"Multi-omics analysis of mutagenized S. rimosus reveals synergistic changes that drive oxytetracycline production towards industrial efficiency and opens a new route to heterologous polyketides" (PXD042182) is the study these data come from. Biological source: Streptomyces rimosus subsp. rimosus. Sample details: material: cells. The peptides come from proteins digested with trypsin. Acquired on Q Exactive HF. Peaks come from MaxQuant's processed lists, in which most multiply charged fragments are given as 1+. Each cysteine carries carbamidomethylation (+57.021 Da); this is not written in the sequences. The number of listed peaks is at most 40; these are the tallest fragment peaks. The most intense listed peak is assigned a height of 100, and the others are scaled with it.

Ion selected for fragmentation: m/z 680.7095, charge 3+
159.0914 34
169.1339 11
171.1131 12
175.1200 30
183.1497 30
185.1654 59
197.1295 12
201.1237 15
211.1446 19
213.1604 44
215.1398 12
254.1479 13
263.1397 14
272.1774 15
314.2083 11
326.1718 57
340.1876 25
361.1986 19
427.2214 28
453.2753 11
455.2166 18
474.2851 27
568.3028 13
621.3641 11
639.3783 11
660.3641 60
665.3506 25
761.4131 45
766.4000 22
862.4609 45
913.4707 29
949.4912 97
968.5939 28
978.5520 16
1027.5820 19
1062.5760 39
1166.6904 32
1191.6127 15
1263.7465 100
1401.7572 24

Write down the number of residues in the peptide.
17 residues in total.

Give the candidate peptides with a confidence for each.
#1 LVTPIDPLEISTTWIWR (confidence 0.99)

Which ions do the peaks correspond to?
immonium W at 159.09 | y1 at 175.12 | int. PI-CO at 183.15 | a2 at 185.17 | int. VT at 201.12 | int. PI at 211.14 | b2 at 213.16 | b3 at 314.21 | int. PID at 326.17 | int. PLE at 340.19 | y2 at 361.20 | int. TPID at 427.22 | int. PLEI at 453.28 | int. DPLE at 455.22 | y3 at 474.29 | b6-H2O at 621.36 | b6 at 639.38 | y4 at 660.36 | int. PIDPLE at 665.35 | y5 at 761.41 | y6 at 862.46 | y7 at 949.49 | b9 at 978.55 | y8 at 1062.58 | y9 at 1191.61 | y11 at 1401.76

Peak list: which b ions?
b2, b3, b6 and b9.